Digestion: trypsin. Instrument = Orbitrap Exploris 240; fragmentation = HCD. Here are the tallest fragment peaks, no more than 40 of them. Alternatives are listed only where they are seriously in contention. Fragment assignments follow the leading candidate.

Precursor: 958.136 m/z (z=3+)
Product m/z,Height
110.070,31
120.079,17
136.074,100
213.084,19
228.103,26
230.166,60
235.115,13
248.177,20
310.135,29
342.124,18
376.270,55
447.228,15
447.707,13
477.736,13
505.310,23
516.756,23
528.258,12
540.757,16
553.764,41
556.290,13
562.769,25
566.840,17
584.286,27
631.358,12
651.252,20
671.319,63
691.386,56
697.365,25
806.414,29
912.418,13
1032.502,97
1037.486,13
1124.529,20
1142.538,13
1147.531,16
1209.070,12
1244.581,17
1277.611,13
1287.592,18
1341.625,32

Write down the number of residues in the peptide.
It contains 22 residues.

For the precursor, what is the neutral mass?
With 1.00728 as the proton mass, (m/z − 1.00728) × 3 = 2871.386 Da.

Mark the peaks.
imm. H = 110.07 | imm. Y = 136.07 | internal PD = 213.08 | cleaved tag = 230.17 | internal PH = 235.12 | internal PPD = 310.14 | internal DPE = 342.12 | y1 = 376.27 | b4 = 447.23 | b8^2 = 477.74 | y2 = 505.31 | y6^2 = 516.76 | b9^2 = 528.26 | a5 = 556.29 | b10-H2O^2 = 562.77 | b5 = 584.29 | internal PPDPED = 651.25 | y9^2 = 671.32 | y3 = 691.39 | b6 = 697.37 | y4 = 806.41 | y6 = 1032.50 | b10-H2O = 1124.53 | b10 = 1142.54 | y7 = 1147.53 | y8 = 1244.58 | b11-H2O = 1287.59 | y9 = 1341.63

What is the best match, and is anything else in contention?
[Acetyl]-AVPHHLQETSYLLPPDPEDWEK[TMT6plex] (99%)

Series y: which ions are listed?
y1, y2, y3, y4, y6, y7, y8 and y9.

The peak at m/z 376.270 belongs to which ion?
Peak m/z 376.270 -> y1: the last residue (K), charge 1+.

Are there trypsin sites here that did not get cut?
Missed cleavages: none.

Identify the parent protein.
GDP-D-glucose phosphorylase 1 (Gdpgp1, Q3TLS3), residues 2 to 23.